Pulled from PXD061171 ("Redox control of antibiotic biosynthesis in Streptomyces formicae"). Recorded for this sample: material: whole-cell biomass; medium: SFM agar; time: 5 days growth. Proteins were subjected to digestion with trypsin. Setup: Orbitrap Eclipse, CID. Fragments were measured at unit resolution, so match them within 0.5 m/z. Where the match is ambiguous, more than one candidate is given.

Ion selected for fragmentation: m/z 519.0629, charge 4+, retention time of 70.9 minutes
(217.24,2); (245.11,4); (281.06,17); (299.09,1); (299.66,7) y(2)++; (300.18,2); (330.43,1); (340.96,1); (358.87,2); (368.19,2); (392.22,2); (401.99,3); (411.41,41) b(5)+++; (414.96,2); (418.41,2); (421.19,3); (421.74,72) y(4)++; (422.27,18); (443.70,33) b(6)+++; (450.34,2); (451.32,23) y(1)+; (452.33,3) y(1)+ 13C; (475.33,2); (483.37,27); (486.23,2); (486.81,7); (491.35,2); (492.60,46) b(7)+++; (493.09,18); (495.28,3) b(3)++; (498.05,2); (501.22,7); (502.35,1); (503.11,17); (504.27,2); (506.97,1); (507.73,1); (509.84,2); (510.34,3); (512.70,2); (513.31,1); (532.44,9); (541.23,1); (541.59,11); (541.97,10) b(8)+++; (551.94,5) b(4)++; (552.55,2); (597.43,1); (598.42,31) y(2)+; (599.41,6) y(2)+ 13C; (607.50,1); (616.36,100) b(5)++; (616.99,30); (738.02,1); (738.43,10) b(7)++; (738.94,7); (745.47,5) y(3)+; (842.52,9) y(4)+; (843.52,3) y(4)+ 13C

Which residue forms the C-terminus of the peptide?
K = lysine.

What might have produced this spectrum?
[+304.2071]-HK[+304.2071]DLEPFFK[+304.2071]
Confidence: 99%

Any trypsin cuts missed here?
1 skipped, after K2.

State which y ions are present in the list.
y1, y2, y3 and y4.

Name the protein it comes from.
Putative secreted solute-binding protein (KY5_6176, A0A291QI87), residues 359 to 367.